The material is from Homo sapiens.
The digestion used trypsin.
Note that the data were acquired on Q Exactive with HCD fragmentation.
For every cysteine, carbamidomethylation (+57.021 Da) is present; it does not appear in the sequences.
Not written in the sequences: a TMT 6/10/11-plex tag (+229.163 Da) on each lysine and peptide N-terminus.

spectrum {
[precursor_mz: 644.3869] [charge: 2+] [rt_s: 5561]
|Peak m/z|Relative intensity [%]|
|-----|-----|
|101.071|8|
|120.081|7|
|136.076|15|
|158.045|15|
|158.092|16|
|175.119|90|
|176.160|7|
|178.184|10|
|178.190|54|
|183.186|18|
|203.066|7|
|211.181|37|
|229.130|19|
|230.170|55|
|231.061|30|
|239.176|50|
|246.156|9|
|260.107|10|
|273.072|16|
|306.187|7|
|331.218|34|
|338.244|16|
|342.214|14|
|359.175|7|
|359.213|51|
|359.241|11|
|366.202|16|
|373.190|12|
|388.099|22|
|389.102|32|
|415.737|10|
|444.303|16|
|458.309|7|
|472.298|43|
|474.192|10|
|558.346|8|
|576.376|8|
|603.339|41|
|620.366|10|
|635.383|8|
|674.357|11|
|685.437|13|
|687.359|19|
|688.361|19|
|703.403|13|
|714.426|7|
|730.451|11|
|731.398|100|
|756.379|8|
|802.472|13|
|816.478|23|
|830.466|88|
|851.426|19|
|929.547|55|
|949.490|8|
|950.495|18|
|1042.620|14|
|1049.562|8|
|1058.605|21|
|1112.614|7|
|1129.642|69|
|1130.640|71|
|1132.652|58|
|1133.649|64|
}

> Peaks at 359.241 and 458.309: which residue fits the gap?
It works out to 99.068, which fits valine (V) (residue mass 99.068).

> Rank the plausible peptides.
ELMQVVLAR (confidence 99%)

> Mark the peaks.
101.071 (immonium Q), 158.092 (y1-NH3), 175.119 (y1), 229.130 (y2-NH3), 230.170 (tag ion), 246.156 (y2), 260.107 (internal MQ), 331.218 (a1), 342.214 (y3-NH3), 359.175 (internal MQV), 359.213 (b1), 359.241 (y3), 373.190 (internal LMQ), 444.303 (a2), 458.309 (y4), 472.298 (b2), 603.339 (b3), 635.383 (p-H2O++), 685.437 (y6), 703.403 (a4), 731.398 (b4), 802.472 (a5), 816.478 (y7), 830.466 (b5), 1042.620 (b7)

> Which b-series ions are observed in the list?
b1, b2, b3, b4, b5 and b7.